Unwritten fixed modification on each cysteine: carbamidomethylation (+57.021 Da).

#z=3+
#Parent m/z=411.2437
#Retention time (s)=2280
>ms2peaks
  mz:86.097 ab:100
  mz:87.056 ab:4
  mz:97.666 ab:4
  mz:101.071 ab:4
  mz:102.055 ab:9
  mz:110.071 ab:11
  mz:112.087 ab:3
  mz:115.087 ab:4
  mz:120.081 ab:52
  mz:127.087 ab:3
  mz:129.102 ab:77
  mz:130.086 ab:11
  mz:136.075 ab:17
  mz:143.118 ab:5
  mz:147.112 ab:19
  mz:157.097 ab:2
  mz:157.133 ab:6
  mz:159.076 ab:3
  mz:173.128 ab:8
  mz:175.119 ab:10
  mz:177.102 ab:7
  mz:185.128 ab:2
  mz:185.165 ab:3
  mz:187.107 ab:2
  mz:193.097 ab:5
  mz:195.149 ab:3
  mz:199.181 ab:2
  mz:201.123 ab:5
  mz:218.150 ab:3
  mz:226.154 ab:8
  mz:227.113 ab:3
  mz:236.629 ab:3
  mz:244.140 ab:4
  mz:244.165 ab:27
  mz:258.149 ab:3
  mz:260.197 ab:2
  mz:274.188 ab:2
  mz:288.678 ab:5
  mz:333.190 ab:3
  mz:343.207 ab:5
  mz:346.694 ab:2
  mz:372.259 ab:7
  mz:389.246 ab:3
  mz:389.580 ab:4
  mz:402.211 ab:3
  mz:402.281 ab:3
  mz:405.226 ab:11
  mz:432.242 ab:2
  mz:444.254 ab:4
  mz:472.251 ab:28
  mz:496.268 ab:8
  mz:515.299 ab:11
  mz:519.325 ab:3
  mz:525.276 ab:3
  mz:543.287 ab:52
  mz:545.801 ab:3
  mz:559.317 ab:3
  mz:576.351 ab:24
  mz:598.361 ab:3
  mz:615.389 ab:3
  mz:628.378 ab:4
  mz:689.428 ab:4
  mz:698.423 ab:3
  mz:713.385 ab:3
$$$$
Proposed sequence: SRVEALGFKPK, very strong
Modified residues: none | Monoisotopic mass: 1230.7085 Da | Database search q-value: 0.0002 | Precursor neutral mass: 1230.709 Da | Order not shown by the fragments: S1-R2
What each peak is: y1 (147.11) | y2 (244.17) | y3 (372.26) | y4 (519.33) | y5 (576.35) | y5²⁺ (288.68) | y6 (689.43) | b2 (244.14) | b3 (343.21) | b4 (472.25) | b4²⁺ (236.63) | b5 (543.29) | b7 (713.39) | y1-H2O (129.10) | y1-NH3 (130.09) | y2-H2O (226.15) | y5-NH3 (559.32) | b2-NH3 (227.11) | b5-H2O (525.28) | a4 (444.25) | int(AL-CO) (157.13) | int(AL) (185.13) | int(GFK) (333.19) | immonium L/I (86.10) | immonium E (102.06) | immonium R-NH3 (112.09) | immonium F (120.08)

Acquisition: Proteins were subjected to digestion with trypsin. Tandem mass spectra were obtained on Q Exactive Plus by means of HCD fragmentation.